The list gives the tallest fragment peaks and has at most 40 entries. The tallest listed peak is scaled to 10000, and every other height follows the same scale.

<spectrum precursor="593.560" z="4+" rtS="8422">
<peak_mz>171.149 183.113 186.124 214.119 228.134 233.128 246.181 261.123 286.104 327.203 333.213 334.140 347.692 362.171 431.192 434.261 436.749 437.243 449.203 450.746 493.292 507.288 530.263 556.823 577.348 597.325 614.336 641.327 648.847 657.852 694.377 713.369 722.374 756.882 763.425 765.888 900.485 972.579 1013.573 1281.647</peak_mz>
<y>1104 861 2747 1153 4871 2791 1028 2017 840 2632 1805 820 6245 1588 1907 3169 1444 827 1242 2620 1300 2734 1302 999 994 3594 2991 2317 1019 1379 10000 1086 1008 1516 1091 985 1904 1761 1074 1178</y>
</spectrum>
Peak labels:
m/z 694.377: y6
m/z 347.692: y6^2
m/z 228.134: b2
m/z 597.325: y5
m/z 434.261: y4
m/z 614.336: b10^2
m/z 233.128: int PY-CO
m/z 186.124: int NV-CO
m/z 507.288: b8^2
m/z 327.203: b3
m/z 450.746: b7^2
m/z 261.123: int PY
m/z 900.485: b7
m/z 333.213: y3
m/z 362.171: int PYT
m/z 756.882: b13-H2O^2
m/z 657.852: b11^2
m/z 449.203: int PYTS
m/z 214.119: int NV
m/z 763.425: b6
m/z 713.369: b12-H2O^2
m/z 1013.573: b8
m/z 246.181: y2
m/z 648.847: b11-H2O^2
m/z 722.374: b12^2
m/z 556.823: b9^2
m/z 577.348: b5
m/z 765.888: b13^2
Candidate: LNVLHWHLVDSESFPYTSVK
Confidence: 99%
Mods: none; Bonds covered: 16 of 19; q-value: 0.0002; Protein: Beta-hexosaminidase A (hex-1, Q22492); Protein's organism: Caenorhabditis elegans; Measured neutral mass: 2370.211 Da

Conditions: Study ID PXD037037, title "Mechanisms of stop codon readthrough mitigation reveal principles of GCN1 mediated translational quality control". Organisms in this study: Caenorhabditis elegans and Homo sapiens. The protein sample was treated with trypsin for digestion. Instrument used: Q Exactive HF. Fragmentation used: HCD.